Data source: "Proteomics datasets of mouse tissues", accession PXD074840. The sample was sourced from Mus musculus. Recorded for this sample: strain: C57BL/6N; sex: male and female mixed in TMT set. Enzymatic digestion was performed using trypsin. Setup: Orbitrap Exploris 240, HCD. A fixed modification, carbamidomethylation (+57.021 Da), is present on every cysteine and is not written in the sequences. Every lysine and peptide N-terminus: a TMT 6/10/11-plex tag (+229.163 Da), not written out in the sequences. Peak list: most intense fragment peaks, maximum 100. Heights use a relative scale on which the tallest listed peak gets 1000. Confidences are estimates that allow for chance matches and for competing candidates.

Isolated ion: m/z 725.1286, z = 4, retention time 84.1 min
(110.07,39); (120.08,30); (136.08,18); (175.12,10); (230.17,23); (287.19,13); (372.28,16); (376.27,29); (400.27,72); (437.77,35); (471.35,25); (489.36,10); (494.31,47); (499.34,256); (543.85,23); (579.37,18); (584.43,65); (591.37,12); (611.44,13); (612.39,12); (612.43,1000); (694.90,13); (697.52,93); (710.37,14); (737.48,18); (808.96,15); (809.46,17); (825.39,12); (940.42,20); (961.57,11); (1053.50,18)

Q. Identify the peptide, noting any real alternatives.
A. TLPPVHLVACALDPMLDDSVMFAR [secure]

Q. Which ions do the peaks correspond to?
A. y(1) 175.12, y(6) 710.37, y(7) 825.39, y(8) 940.42, y(9) 1053.50, b(5) 737.48, b(6)^2+ 437.77, b(7)^2+ 494.31, b(8)^2+ 543.85, b(9)^2+ 579.37, b(11)^2+ 694.90, b(13)^2+ 808.96, imm(H) 110.07, imm(F) 120.08, tag ion 230.17, b(13)^2+ isotope 809.46